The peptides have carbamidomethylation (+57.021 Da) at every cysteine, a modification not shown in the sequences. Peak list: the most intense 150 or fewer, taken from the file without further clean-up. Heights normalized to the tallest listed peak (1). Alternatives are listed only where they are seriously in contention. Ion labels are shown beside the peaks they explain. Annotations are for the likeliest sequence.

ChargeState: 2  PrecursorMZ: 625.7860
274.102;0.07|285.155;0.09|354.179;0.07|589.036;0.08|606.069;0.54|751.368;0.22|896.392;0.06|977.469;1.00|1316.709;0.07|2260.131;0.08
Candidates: no peptide assigned
Measured neutral mass: 1249.557 Da

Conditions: This sample is of Flavobacterium johnsoniae origin. Protease used: trypsin. Tandem mass spectra were obtained on Q Exactive Plus. These are deconvoluted peaks, so an ion of higher charge, the precursor included, can appear at its 1+ m/z.